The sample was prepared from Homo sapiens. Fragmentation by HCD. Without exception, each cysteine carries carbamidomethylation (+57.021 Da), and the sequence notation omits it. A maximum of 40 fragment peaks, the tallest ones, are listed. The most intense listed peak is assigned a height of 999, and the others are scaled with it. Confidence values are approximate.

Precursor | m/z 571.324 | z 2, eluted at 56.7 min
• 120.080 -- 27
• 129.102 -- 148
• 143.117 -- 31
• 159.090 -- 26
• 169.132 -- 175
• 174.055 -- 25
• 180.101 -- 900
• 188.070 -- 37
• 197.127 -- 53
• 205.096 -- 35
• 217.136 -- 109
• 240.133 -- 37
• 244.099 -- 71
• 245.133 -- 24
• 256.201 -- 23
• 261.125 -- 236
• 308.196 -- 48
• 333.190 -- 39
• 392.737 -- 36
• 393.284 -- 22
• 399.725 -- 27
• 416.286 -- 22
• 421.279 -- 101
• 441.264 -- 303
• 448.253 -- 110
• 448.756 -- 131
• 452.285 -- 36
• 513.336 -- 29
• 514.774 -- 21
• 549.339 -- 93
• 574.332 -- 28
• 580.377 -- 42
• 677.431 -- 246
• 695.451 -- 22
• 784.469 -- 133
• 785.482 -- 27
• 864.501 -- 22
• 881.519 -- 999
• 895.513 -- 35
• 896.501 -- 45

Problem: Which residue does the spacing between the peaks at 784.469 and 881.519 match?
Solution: The spacing of 97.050 matches proline (P), whose residue mass is 97.053.

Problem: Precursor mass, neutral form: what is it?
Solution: 1140.633 Da [(m/z − 1.00728) × 2].

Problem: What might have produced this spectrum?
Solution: LM(+15.99)PPLIQKW
Reliability: 0.99

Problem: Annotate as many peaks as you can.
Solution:
m/z 205.096: y1
m/z 333.190: y2
m/z 574.332: y4
m/z 784.469: y6
m/z 392.737: y6²⁺
m/z 881.519: y7
m/z 441.264: y7²⁺
m/z 261.125: b2
m/z 864.501: y7-NH3
m/z 197.127: b2-CH4SO
m/z 308.196: internal PPL
m/z 421.279: internal PPLI
m/z 452.285: internal PLIQ
m/z 549.339: internal PPLIQ
m/z 580.377: internal PLIQK
m/z 677.431: internal PPLIQK
m/z 159.090: imm W

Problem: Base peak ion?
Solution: m/z 881.519: y7, the last 7 residues (PPLIQKW), charge 1+.

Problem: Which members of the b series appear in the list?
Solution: b2.

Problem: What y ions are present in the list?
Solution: y1, y2, y4, y6 and y7.